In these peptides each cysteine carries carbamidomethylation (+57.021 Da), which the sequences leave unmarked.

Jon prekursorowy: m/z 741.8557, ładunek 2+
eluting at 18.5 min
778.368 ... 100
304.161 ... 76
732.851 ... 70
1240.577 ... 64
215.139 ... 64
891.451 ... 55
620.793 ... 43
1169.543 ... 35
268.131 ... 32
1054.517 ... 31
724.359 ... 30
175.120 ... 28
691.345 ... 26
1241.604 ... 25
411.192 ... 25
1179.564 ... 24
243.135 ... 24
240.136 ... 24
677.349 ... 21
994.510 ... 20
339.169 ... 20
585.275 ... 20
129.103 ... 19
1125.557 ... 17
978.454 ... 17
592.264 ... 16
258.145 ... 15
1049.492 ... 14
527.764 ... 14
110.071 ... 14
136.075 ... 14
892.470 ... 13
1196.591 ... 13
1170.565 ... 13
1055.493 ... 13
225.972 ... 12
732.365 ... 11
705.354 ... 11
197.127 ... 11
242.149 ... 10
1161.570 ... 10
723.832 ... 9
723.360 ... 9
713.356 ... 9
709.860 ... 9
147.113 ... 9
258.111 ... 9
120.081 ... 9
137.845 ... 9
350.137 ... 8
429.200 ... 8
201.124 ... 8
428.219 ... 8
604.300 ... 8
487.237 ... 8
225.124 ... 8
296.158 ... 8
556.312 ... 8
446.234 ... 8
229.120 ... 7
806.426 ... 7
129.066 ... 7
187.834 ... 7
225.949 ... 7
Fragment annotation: 175.120: y1; 304.161: y2; 604.300: y5; 691.345: y6; 778.368: y7; 891.451: y8; 446.234: y8^2; 1054.517: y9; 527.764: y9^2; 1169.543: y10; 585.275: y10^2; 1240.577: y11; 620.793: y11^2; 243.135: b2; 429.200: b4; 592.264: b5; 705.354: b6; 1179.564: b11; 225.124: b2-18; 296.158: b3-18; 411.192: b4-18; 215.139: a2; 677.349: a6; 732.851: precursor-18^2; 201.124: internal-LS; 350.137: internal-ADY; 136.075: immonium Y
Candidates, best first:
1) EIADYLSSGKDER | confident, 99%
Elemental formula: C62H99N17O25 | Calculated monoisotopic mass: 1481.6998 Da | Precursor mass error: -2.0 ppm | Matched intensity: 63% | Backbone bonds with an ion: 9 of 12 | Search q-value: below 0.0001 | Residues whose order the peaks leave open: E1-I2, G9-D11

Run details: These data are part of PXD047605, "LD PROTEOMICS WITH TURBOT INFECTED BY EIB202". Sample from Scophthalmus maximus. Sample conditions: material: liver lipid droplets; time: 48 hours post-injection; treatment: PBS injection (control). The protein sample was treated with trypsin for digestion. Fragment spectra were generated by HCD and measured on Q Exactive HF.